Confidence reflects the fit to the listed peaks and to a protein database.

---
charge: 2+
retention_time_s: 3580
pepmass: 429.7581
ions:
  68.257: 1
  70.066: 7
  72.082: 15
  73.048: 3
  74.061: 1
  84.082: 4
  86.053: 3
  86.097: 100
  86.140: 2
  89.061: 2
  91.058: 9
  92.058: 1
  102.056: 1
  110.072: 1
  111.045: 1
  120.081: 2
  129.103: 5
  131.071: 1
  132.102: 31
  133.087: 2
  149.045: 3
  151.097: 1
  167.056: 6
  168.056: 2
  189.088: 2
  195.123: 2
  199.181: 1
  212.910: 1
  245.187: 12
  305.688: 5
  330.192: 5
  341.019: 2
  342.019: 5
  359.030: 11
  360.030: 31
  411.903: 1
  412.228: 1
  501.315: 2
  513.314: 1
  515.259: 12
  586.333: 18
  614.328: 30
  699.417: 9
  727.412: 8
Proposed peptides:
  REATGVLL - 65%
Labelled peaks: {"y1": 132.102, "y2": 245.187, "b5": 515.259, "b6": 614.328, "b7": 727.412, "a6": 586.333, "a7": 699.417, "immonium V": 72.082, "immonium T": 74.061, "immonium L/I": 86.097, "immonium E": 102.056}

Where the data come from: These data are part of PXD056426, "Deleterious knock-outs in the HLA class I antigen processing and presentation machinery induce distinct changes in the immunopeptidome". The sample analysed here came from Homo sapiens. Sample conditions: strain: HAP1; material: cultured cells; extract: HLA class I immunopeptides (W6/32 immunoprecipitation). No enzymatic digestion preceded the measurement of these peptides. Precursors were fragmented using HCD; instrument: Q Exactive HF.